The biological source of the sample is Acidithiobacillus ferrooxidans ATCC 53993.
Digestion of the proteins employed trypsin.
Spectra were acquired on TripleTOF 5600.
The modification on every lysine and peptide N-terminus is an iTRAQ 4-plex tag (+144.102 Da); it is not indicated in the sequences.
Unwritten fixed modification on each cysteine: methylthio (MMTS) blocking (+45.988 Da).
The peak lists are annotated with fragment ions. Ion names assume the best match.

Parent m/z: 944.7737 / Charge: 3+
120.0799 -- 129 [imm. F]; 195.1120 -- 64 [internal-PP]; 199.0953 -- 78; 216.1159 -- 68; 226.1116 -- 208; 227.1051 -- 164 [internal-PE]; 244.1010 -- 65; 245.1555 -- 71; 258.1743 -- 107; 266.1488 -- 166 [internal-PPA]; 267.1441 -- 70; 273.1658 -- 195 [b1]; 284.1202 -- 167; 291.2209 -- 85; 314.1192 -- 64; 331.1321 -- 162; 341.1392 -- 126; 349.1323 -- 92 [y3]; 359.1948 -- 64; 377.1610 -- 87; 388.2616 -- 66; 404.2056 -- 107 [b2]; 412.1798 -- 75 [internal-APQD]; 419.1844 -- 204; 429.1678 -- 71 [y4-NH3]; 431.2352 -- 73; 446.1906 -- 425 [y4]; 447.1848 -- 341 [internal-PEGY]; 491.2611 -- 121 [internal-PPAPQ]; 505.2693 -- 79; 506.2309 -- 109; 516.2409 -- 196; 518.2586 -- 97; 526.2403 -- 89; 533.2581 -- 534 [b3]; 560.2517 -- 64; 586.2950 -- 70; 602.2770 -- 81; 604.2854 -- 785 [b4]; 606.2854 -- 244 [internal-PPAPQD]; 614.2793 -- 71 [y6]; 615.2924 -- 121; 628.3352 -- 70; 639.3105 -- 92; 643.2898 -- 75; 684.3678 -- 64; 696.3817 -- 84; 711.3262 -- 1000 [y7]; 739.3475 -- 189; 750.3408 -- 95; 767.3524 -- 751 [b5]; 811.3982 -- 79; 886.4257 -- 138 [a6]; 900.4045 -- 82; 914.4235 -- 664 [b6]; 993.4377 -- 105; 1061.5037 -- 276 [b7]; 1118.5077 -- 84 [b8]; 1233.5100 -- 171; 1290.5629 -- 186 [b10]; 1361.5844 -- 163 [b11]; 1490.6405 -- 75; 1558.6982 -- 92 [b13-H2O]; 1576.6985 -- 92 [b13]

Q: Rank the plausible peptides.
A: QMEAYFFGDGAQSPEGYVPPAPQDS (almost certain, 99%)

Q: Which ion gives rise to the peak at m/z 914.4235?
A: m/z 914.4235: b6, the first 6 residues (QMEAYF), charge 1+.

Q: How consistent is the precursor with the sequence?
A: Error in ppm: +17.2 (calculated m/z 944.7575).